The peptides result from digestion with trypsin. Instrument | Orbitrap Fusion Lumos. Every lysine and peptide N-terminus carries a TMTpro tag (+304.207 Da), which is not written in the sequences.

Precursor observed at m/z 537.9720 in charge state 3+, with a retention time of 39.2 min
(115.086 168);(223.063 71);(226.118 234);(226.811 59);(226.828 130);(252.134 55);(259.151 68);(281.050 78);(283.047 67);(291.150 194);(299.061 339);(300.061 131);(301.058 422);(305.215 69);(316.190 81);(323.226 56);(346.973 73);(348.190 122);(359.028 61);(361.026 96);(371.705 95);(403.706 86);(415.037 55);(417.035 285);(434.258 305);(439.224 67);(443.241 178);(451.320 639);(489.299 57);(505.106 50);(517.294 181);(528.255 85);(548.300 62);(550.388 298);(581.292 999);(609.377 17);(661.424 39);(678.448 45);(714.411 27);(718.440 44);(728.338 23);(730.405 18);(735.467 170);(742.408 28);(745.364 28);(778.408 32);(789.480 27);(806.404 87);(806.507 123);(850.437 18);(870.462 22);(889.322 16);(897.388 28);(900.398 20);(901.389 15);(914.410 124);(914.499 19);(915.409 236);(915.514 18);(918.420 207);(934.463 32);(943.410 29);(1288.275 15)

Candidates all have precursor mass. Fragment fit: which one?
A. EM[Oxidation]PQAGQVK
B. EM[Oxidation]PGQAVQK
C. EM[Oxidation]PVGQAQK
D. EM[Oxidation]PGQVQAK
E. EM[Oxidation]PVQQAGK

A; EM[Oxidation]PQAGQVK.

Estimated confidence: high, 99%
Peak identities:
mz,ion
451.320,y(1)
550.388,y(2)
678.448,y(3)
735.467,y(4)
806.507,y(5)
434.258,b(1)
581.292,b(2)
806.404,b(4)
934.463,b(6)
661.424,y(3)-NH3
718.440,y(4)-NH3
789.480,y(5)-NH3
517.294,b(2)-CH4SO
742.408,b(4)-CH4SO
870.462,b(6)-CH4SO
778.408,a(4)
305.215,tag ion